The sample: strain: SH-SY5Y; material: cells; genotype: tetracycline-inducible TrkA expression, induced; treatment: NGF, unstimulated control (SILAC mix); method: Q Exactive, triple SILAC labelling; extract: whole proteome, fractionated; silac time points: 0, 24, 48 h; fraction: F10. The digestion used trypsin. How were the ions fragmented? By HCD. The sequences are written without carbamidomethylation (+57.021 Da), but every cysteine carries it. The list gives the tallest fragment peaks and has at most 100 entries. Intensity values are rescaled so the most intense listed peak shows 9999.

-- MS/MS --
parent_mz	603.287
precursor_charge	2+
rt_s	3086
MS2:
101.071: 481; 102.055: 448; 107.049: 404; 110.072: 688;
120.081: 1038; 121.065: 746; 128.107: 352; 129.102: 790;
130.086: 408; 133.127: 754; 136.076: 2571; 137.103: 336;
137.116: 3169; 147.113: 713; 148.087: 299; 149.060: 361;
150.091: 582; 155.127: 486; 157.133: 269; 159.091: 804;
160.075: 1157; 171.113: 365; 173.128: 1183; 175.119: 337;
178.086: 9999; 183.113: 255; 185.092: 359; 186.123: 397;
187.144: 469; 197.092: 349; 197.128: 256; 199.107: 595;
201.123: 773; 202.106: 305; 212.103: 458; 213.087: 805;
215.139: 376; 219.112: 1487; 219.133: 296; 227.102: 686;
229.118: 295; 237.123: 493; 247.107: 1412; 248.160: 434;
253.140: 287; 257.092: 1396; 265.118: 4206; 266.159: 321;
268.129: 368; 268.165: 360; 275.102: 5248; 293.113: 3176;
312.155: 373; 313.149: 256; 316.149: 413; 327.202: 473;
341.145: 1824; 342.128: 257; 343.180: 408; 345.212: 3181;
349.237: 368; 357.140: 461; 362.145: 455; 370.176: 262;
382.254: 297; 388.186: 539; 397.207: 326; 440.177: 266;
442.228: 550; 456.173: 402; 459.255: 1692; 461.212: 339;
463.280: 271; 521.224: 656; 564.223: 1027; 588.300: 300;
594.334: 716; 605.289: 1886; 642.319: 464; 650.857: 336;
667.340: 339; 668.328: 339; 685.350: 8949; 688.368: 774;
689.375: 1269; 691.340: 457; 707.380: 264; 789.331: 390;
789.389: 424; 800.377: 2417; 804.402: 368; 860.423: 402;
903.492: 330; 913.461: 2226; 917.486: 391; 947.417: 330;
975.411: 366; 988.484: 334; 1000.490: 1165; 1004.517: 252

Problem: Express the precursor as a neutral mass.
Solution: 1204.559 Da, which is the difference m/z − 1.00728 multiplied by 2.

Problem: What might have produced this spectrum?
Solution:
#1 (ac)-YSLDPENPTK (99%)

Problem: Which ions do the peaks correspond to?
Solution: imm(E) 102.055, y1-18 129.102, y1-17 130.086, imm(Y) 136.076, y1 147.113, int PT-28 171.113, int SL-28 173.128, a1 178.086, int SL-18 183.113, int DP-28 185.092, int PT 199.107, int SL 201.123, int NP 212.103, int DP 213.087, int PE 227.102, int LD 229.118, y2 248.160, a2 265.118, b2-18 275.102, b2 293.113, int NPT 313.149, int SLD 316.149, y3-18 327.202, int PEN 341.145, int DPE 342.128, y6^2+ 343.180, y3 345.212, b3-18 388.186, y4-17 442.228, int DPEN 456.173, y4 459.255, b4 521.224, y5 588.300, y6-18 667.340, y6-17 668.328, y6 685.350, y7 800.377, y8 913.461, y9 1000.490

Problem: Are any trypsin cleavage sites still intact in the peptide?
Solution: Zero.